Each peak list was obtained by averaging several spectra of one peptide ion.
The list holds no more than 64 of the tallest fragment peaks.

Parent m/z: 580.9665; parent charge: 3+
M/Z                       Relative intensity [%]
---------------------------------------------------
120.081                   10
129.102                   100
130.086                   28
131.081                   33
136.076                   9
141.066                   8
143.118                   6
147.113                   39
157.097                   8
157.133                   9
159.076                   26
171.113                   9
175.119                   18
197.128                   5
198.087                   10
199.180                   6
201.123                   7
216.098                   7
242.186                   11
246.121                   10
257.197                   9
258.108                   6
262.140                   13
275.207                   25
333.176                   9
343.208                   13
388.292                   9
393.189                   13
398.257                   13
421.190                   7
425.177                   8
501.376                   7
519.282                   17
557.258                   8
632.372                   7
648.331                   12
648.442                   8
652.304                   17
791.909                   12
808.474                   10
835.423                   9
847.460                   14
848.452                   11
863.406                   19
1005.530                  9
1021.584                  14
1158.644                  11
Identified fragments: 147.113 is y_1 +K, 275.207 is y_2 +K, 388.292 is y_3 +I, 501.376 is y_4 +L, 648.442 is y_5 +F, 808.474 is y_6 +C[Carbamidomethyl], 1021.584 is y_9 +GGV, 1158.644 is y_10 +H, 791.909 is y_14^2, 835.423 is y_15^2 +S, 159.076 is b_2 +AS, 216.098 is b_3 +G, 129.102 is y_1-H2O, 130.086 is y_1-NH3, 257.197 is y_2-H2O, 141.066 is b_2-H2O, 198.087 is b_3-H2O, 131.081 is a_2, 157.097 is internal GV, 242.186 is internal IK, 421.190 is internal C[Carbamidomethyl]FL, 425.177 is internal GTEH, 120.081 is immonium F
Peptide candidates:
  ASGTEHHGGVC[Carbamidomethyl]FLIKK	secure, 99%
Modifications: carbamidomethylation on C11 | Formula: C76H121N23O22S | Cleavages seen: 11 of 15

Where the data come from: The sample analysed here came from Escherichia coli. Spectra were acquired by HCD fragmentation.